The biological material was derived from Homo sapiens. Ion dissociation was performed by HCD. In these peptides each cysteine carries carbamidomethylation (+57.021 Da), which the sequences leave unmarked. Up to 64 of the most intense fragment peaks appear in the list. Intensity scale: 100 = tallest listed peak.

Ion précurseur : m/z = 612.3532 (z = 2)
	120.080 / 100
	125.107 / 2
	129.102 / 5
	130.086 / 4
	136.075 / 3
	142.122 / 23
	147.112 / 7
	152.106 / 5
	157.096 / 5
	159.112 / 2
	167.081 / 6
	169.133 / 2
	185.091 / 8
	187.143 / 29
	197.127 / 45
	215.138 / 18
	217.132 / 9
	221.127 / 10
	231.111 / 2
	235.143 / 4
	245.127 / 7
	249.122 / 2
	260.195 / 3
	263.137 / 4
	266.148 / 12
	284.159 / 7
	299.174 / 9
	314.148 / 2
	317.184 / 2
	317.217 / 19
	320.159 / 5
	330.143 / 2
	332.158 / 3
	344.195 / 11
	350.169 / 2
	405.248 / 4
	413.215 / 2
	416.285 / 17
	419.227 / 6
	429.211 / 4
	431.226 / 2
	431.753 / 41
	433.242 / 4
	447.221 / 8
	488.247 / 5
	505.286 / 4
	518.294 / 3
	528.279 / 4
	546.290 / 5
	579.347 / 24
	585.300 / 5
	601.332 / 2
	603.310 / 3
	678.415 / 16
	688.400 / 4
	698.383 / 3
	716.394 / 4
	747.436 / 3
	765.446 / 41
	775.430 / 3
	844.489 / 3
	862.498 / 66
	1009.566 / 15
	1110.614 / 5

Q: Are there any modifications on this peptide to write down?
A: No, there is none to report.

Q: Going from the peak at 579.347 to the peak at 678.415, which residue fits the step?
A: A difference of 99.068 is observed; it matches valine (V), residue mass 99.068.

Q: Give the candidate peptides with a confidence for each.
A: ITFPSVYVGLK
Estimated probability: 99%
Could also be: -

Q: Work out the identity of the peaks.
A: 147.112: y1 | 260.195: y2 | 317.217: y3 | 416.285: y4 | 579.347: y5 | 678.415: y6 | 765.446: y7 | 862.498: y8 | 431.753: y8 2+ | 1009.566: y9 | 505.286: y9 2+ | 1110.614: y10 | 215.138: b2 | 546.290: b5 | 129.102: y1-H2O | 130.086: y1-NH3 | 747.436: y7-H2O | 844.489: y8-H2O | 197.127: b2-H2O | 344.195: b3-H2O | 528.279: b5-H2O | 187.143: a2 | 518.294: a5 | 157.096: int. VG | 167.081: int. PS-H2O | 185.091: int. PS | 217.132: int. FP-CO | 221.127: int. TF-CO | 231.111: int. TF-H2O | 235.143: int. VY-CO | 245.127: int. FP | 249.122: int. TF | 263.137: int. VY | 266.148: int. PSV-H2O | 284.159: int. PSV | 314.148: int. FPS-H2O | 320.159: int. YVG | 332.158: int. FPS | 350.169: int. SVY | 419.227: int. VYVG | 431.226: int. FPSV | 433.242: int. YVGL | 447.221: int. PSVY | 603.310: int. PSVYVG | 120.080: immonium F | 136.075: immonium Y

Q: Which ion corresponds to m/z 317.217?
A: The ion observed at m/z 317.217 is y3. It represents the last 3 residues (GLK), charge 1+.